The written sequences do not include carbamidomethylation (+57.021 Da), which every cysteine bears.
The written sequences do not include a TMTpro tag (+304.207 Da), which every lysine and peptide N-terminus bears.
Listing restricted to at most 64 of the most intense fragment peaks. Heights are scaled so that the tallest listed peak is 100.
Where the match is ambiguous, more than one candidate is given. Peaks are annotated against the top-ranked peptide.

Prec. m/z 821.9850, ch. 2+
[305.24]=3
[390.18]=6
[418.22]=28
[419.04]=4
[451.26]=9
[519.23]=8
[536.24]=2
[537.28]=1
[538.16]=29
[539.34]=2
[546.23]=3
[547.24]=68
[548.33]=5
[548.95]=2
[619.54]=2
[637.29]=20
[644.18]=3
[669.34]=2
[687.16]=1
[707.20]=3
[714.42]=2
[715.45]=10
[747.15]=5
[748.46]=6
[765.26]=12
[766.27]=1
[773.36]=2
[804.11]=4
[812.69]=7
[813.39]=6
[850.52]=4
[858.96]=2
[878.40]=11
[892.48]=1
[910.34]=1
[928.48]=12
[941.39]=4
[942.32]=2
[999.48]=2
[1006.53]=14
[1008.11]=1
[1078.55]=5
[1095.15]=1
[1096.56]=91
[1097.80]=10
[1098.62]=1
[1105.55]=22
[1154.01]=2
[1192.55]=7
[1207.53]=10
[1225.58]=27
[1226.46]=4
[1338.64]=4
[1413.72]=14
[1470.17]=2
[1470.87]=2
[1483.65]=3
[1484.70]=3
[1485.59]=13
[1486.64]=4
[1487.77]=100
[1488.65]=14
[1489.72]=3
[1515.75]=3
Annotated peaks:
| m/z | ion |
|---|---|
| 451.26 | y1 |
| 538.16 | y2 |
| 637.29 | y3 |
| 765.26 | y4 |
| 928.48 | y5 |
| 1096.56 | y7 |
| 1225.58 | y8 |
| 418.22 | b1 |
| 547.24 | b2 |
| 644.18 | b3 |
| 715.45 | b4 |
| 878.40 | b5 |
| 1006.53 | b6 |
| 1105.55 | b7 |
| 1192.55 | b8 |
| 748.46 | y4-17 |
| 1078.55 | y7-18 |
| 1207.53 | y8-18 |
| 390.18 | a1 |
| 519.23 | a2 |
| 850.52 | a5 |
| 419.04 | b1 iso1 |
| 539.34 | y2 iso1 |
| 548.33 | b2 iso1 |
| 766.27 | y4 iso1 |
| 1226.46 | y8 iso1 |
Candidates:
1. LEPAYQVSK	almost certain
Mods: only the fixed ones
Mass error: -2.0 ppm
Bonds covered: 8 of 8
Protein match: Myosin-binding protein C, cardiac-type (MYBPC3, Q14896)
Protein positions: 369-377
Residues the ladder does not order: none

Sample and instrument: Organism: Homo sapiens. The digesting enzyme was trypsin. Instrument used: Orbitrap Fusion Lumos. Fragmentation used: CID. MS2 resolution: low (0.5 m/z tolerance).